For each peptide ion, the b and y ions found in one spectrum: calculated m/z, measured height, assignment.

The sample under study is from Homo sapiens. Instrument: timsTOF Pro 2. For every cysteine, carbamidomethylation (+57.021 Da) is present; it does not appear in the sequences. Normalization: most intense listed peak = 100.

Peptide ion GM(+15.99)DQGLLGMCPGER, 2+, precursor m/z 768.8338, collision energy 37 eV
361.183 24 y3
458.236 100 y4
618.255 45 b6
618.266 27 y5
731.339 32 b7
749.307 22 y6
806.328 57 y7
919.401 19 b9
919.412 33 y8
1032.496 23 y9
1079.432 24 b10
1089.518 21 y10
1217.577 21 y11

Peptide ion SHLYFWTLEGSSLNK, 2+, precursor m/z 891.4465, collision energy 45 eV
225.098 80 b2
338.182 28 b3
461.272 85 y4
501.246 37 b4
548.304 43 y5
605.325 75 y6
648.314 78 b5
734.368 15 y7
834.393 56 b6
847.452 62 y8
948.500 66 y9
1134.579 32 y10
1234.589 70 b10
1281.647 100 y11
1321.621 6 b11
1444.711 14 y12

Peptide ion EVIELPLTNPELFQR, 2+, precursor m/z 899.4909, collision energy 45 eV
229.118 33 b2
342.202 95 b3
450.246 27 y3
471.245 84 b4
563.330 18 y4
584.329 71 b5
681.382 26 b6
692.373 23 y5
789.425 62 y6
794.466 8 b7
895.513 22 b8
903.468 58 y7
1004.516 52 y8
1009.556 15 b9
1117.600 20 y9
1214.653 100 y10
1235.652 8 b11
1327.737 20 y11
1456.779 21 y12

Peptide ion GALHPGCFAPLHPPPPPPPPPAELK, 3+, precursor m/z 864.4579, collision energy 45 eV
379.209 49 b4
473.274 50 y9(2+)
476.262 100 b5
521.800 67 y10(2+)
533.283 34 b6
557.329 29 y5
570.327 74 y11(2+)
618.853 50 y12(2+)
654.382 44 y6
667.379 82 y13(2+)
678.338 37 b13(2+)
726.864 67 b14(2+)
751.435 51 y7
823.917 41 b16(2+)
840.382 49 b8
848.488 42 y8
911.419 34 b9
945.540 36 y9
1042.593 33 y10
1107.082 67 y21(2+)
1121.556 46 b11
1139.646 43 y11
1258.615 31 b12

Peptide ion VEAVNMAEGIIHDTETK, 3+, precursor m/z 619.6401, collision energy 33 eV
229.118 6 b2
248.160 30 y2
300.155 35 b3
365.672 21 y6(2+)
377.203 11 y3
399.224 11 b4
422.214 19 y7(2+)
478.251 32 y4
478.756 11 y8(2+)
507.267 15 y9(2+)
513.267 10 b5
571.788 35 y10(2+)
593.278 49 y5
607.307 41 y11(2+)
644.307 7 b6
672.827 46 y12(2+)
715.344 11 b7
729.848 40 y13(2+)
730.337 100 y6
779.383 17 y14(2+)
814.901 25 y15(2+)
843.421 84 y7
844.387 8 b8
879.422 36 y16(2+)
901.408 8 b9
956.505 17 y8
1013.526 57 y9
1014.492 8 b10
1127.577 5 b11
1142.569 37 y10
1213.606 31 y11
1344.646 1 y12
1458.689 13 y13

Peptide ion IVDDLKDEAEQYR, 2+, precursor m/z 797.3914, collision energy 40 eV
328.187 21 b3
338.182 13 y2
443.214 100 b4
466.241 19 y3
556.298 21 b5
595.283 35 y4
666.321 32 y5
684.393 14 b6
795.363 36 y6
799.420 28 b7
910.390 100 y7
928.462 9 b8
999.499 6 b9
1038.485 50 y8
1128.542 5 b10
1151.569 12 y9
1256.600 7 b11
1266.596 12 y10
1381.623 19 y11
1419.664 6 b12
1480.691 5 y12

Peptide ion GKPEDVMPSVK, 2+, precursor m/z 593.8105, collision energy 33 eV
430.266 6 y4
561.307 100 y5
757.355 29 b7
775.402 26 y7
904.444 57 y8
941.440 53 b9
1001.497 67 y9

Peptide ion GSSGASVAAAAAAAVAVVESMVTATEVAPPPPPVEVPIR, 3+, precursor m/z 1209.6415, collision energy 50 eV
550.827 93 y10(2+)
599.353 100 y11(2+)
634.872 98 y12(2+)
688.326 63 b9
759.363 47 b10
972.474 46 b13
1043.512 49 b14
1142.580 54 b15
1197.699 45 y11
1268.736 61 y12

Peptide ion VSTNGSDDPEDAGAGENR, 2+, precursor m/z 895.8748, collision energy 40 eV
289.162 95 y2
475.226 76 y4
603.284 77 y6
776.306 71 b8
789.349 72 y8
1015.444 76 y10
1130.471 47 y11
1188.465 66 b12
1245.498 27 y12
1332.530 100 y13
1389.551 65 y14
1503.594 51 y15

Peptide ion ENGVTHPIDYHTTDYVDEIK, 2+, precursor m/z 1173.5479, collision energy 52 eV
501.230 73 b5
504.266 100 y4
638.289 55 b6
735.342 47 b7
848.426 67 b8
881.425 53 y7
963.453 44 b9

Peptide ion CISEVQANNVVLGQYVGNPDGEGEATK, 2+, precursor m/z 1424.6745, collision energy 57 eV
361.154 100 b3
490.197 82 b4
505.262 41 y5
589.265 38 b5
634.304 61 y6
691.326 76 y7
717.324 67 b6
788.361 76 b7
902.404 40 b8
903.405 66 y9
1016.447 33 b9
1017.448 99 y10
1074.470 38 y11
1115.515 29 b10
1173.538 38 y12
1214.583 55 b11
1634.766 8 y16

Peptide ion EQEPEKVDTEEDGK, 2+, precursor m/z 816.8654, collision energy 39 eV
319.161 81 y3
387.151 74 b3
448.204 31 y4
613.246 58 b5
793.321 54 y7
892.389 100 y8
955.437 38 b8
1020.484 5 y9
1246.580 7 y11
1314.570 20 b11
1429.597 38 b12

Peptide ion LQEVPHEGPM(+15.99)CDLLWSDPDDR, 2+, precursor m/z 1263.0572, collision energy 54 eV
502.226 48 y4
617.253 84 y5
704.285 83 y6
833.415 73 b7
890.364 100 y7

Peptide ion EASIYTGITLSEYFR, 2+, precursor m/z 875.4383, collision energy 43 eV
564.266 42 b5
614.293 42 y4
701.325 53 y5
722.336 33 b7
814.409 91 y6
915.457 100 y7
1085.563 30 y9
1186.610 38 y10
1349.674 22 y11